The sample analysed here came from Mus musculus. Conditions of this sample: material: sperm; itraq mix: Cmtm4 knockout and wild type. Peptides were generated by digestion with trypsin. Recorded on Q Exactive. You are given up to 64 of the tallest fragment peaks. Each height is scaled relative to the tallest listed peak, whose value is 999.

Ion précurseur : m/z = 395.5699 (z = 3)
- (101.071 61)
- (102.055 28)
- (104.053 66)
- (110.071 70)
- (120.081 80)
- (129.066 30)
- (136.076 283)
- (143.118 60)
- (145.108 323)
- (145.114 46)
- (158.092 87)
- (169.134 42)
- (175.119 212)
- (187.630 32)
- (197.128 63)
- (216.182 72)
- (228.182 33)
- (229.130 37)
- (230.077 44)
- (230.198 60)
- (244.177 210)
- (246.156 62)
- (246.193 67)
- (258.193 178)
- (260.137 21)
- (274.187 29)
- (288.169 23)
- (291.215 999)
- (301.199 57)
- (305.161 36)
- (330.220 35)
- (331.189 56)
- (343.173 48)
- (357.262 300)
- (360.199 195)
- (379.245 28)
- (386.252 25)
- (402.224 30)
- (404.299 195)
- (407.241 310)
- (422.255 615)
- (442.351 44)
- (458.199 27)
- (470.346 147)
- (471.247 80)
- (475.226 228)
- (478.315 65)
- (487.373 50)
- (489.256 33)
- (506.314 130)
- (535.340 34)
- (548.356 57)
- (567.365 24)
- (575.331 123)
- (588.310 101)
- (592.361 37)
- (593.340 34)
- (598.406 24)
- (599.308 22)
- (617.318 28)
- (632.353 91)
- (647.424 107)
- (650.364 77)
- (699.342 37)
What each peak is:
291.215  y1
422.255  y2
535.340  y3
592.361  y4
244.177  b1
407.241  b2
506.314  b3
593.340  b4
650.364  b5
274.187  y1-NH3
288.169  y4-NH3²⁺
575.331  b4-H2O
632.353  b5-H2O
216.182  a1
379.245  a2
478.315  a3
104.053  immonium M
136.076  immonium Y
145.108  whole tag
Rank 1: (itraq4)-VYVSGLMK(itraq4)
P(correct): 0.99
Could also be: none
Elemental formula: C49[13C]6H93N11[15N]2O13S
Theoretical neutral mass: 1183.6879 Da
Bonds covered: 7 of 7
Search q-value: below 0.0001
Measured neutral mass: 1183.688 Da
Stretches of unproven order: none